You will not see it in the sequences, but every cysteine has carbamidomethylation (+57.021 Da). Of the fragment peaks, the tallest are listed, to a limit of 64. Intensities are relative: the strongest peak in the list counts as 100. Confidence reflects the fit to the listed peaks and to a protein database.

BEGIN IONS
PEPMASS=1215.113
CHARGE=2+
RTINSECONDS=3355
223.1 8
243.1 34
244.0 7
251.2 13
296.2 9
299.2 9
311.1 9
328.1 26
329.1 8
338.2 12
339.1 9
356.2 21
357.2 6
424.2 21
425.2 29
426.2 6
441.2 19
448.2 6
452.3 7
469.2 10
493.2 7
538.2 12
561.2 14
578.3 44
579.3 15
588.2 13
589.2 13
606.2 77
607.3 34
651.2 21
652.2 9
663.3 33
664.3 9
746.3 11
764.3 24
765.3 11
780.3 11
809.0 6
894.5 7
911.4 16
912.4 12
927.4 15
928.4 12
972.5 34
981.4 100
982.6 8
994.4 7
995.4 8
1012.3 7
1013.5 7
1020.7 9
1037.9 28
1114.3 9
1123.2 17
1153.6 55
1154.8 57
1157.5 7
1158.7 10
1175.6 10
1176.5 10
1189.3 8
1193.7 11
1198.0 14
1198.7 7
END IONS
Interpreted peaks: {"243.1": "b3", "328.1": "a4", "338.2": "y2 or b4-H2O", "356.2": "b4", "357.2": "b4 13C", "425.2": "y3", "426.2": "y3 13C", "441.2": "a5", "452.3": "b5-NH3", "469.2": "b5", "538.2": "y4", "578.3": "a6", "588.2": "b6-H2O", "606.2": "b6", "607.3": "b6 13C", "651.2": "y5", "652.2": "y5 13C", "663.3": "b7", "664.3": "b7 13C", "746.3": "b8-H2O", "764.3": "b8", "765.3": "b8 13C", "780.3": "y6", "894.5": "b9-NH3", "911.4": "b9", "912.4": "b9 13C", "927.4": "y7", "981.4": "y16^2+", "994.4": "b10-H2O", "995.4": "b10-NH3", "1012.3": "b10", "1153.6": "y9", "1157.5": "b11-H2O", "1175.6": "b11"}
Peptide: GQGLLHGTFTYTPEFELLSYR, 99%
PTMs: none
Cleavages seen: 15 of 20
Organism: Bacillus subtilis
Neutral mass: 2428.211 Da
Residues the ladder does not order: G1-G3, P13-E14, S19-R21

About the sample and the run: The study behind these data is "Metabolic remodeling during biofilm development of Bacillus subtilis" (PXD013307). Derived from Bacillus subtilis subsp. subtilis NCIB 3610 = ATCC 6051 = DSM 10. Recorded for this sample: strain: NCIB 3610; material: pellicle biofilm cells; time: 28 h. Digested with trypsin. The technique used to fragment the peptides was HCD. Fragment masses are of low resolution, good to about 0.5 m/z.